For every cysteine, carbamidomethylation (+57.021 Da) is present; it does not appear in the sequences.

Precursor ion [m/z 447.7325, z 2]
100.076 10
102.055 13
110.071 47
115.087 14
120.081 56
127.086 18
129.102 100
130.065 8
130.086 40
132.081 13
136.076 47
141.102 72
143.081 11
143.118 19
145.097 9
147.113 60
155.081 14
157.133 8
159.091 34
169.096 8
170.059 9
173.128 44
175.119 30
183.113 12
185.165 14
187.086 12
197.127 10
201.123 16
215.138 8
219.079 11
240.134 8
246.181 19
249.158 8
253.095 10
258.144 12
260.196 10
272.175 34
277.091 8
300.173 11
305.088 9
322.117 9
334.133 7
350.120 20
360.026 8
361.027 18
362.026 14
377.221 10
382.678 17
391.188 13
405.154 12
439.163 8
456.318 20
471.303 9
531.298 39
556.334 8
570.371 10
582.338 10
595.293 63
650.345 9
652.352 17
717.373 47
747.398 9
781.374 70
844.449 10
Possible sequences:
1. IWM[Oxidation]AMVK - 95%
Modified residues: oxidation on M3; Chemical formula: C41H67N9O9S2; Mass error: +0.1 ppm; From protein: Carnitine O-palmitoyltransferase 1, liver isoform (Cpt1a, P97742); Protein positions: 149-155; Species: Mus musculus; Precursor neutral mass: 893.450 Da; Order taken from the database: M3-A4
Ions assigned:
* 129.10 = y1-18
* 781.37 = y6
* 595.29 = y5
* 147.11 = y1
* 717.37 = y6-64
* 130.09 = y1-17
* 531.30 = y5-64
* 272.18 = a2
* 159.09 = immonium W
* 350.12 = int. M[Oxidation]AM
* 246.18 = y2
* 382.68 = y6-17(2+)
* 391.19 = y6(2+)
* 300.17 = b2
* 377.22 = y3

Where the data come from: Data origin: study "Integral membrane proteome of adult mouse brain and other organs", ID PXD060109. Material from Mus musculus was analysed. The sample: genotype: wild type; material: spleen; extract: integral membrane fraction (carbonate-extracted); time: adult. For digestion, trypsin was used.